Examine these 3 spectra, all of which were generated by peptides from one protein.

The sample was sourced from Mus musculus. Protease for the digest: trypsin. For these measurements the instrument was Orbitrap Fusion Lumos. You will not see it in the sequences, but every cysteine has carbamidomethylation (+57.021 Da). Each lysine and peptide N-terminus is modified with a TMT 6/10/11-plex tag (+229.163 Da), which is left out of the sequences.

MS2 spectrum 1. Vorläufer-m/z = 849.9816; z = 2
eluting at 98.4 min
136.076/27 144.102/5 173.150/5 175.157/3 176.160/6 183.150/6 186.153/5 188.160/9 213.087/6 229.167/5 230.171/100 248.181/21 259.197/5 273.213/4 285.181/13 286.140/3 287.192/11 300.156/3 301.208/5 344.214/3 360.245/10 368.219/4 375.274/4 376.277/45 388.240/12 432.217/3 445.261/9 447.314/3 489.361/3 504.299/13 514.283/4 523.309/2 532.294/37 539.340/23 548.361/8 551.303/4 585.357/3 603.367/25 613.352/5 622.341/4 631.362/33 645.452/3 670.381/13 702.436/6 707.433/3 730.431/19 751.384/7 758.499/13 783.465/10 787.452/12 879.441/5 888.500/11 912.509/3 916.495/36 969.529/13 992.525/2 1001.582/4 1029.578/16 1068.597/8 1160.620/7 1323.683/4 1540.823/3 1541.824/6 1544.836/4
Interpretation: GTGSVVGELMYK (99%)
Matched peaks: 376.277 y1; 539.340 y2; 670.381 y3; 783.465 y4; 912.509 y5; 969.529 y6; 1068.597 y7; 287.192 b1; 388.240 b2; 445.261 b3; 532.294 b4; 631.362 b5; 730.431 b6; 787.452 b7; 916.495 b8; 1029.578 b9; 1160.620 b10; 1323.683 b11; 514.283 b4-H2O; 613.352 b5-H2O; 259.197 a1; 360.245 a2; 504.299 a4; 603.367 a5; 702.436 a6; 888.500 a8; 1001.582 a9; 286.140 VGE internal; 300.156 GEL internal; 136.076 Y immonium; 230.171 intact tag

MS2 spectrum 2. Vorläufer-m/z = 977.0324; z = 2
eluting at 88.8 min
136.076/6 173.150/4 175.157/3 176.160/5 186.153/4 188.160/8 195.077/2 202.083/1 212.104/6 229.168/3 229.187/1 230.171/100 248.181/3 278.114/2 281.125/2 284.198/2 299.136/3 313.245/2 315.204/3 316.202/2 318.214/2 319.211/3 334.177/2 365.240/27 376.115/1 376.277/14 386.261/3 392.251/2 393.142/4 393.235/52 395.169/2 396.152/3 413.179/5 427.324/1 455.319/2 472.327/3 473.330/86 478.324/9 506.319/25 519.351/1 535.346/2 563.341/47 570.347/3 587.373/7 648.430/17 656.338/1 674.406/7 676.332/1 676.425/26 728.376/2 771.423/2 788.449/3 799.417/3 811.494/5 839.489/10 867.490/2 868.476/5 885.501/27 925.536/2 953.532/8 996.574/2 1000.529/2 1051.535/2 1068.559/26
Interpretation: YLGLYNDPNSNPK (99%)
Matched peaks: 376.277 y1; 473.330 y2; 587.373 y3; 674.406 y4; 788.449 y5; 885.501 y6; 1000.529 y7; 393.235 b1; 506.319 b2; 563.341 b3; 676.425 b4; 839.489 b5; 953.532 b6; 1068.559 b7; 455.319 y2-H2O; 570.347 y3-NH3; 771.423 y5-NH3; 867.490 y6-H2O; 868.476 y6-NH3; 1051.535 b7-NH3; 365.240 a1; 478.324 a2; 535.346 a3; 648.430 a4; 811.494 a5; 925.536 a6; 202.083 NS internal; 212.104 PN internal; 278.114 YN internal; 281.125 PNS-H2O internal; 284.198 LGL internal; 299.136 PNS internal; 334.177 GLY internal; 393.142 YND internal; 413.179 PNSN internal; 136.076 Y immonium; 230.171 intact tag

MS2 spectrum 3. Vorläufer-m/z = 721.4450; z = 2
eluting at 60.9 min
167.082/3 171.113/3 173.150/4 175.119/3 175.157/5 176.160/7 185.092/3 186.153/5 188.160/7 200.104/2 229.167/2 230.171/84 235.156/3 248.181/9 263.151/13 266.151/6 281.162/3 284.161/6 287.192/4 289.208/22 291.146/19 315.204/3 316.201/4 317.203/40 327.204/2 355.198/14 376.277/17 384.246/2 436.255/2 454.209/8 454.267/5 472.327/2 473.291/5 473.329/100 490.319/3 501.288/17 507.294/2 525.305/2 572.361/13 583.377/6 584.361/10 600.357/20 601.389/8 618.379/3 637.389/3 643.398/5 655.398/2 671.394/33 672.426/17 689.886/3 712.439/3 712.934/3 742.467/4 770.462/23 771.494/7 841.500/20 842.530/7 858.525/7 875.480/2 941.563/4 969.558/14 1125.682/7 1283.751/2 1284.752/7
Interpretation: SPSVAVAQPK (99%)
Matched peaks: 376.277 y1; 473.329 y2; 601.389 y3; 672.426 y4; 771.494 y5; 842.530 y6; 1125.682 y9; 317.203 b1; 501.288 b3; 600.357 b4; 671.394 b5; 770.462 b6; 841.500 b7; 969.558 b8; 583.377 y3-H2O; 584.361 y3-NH3; 655.398 y4-NH3; 289.208 a1; 473.291 a3; 572.361 a4; 643.398 a5; 742.467 a6; 941.563 a8; 712.439 parent-H2O 2+; 712.934 parent-NH3 2+; 167.082 PS-H2O internal; 171.113 VA internal; 185.092 PS internal; 200.104 AQ internal; 266.151 PSV-H2O internal; 284.161 PSV internal; 355.198 PSVA internal; 454.267 PSVAV internal; 525.305 PSVAVA internal; 230.171 intact tag

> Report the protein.
Electrogenic aspartate/glutamate antiporter SLC25A12, mitochondrial (Slc25a12, Q8BH59).

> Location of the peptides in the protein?
YLGLYNDPNSNPK (43-55), GTGSVVGELMYK (359-370), SPSVAVAQPK (662-671).

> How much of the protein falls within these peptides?
35/677 residues (5%).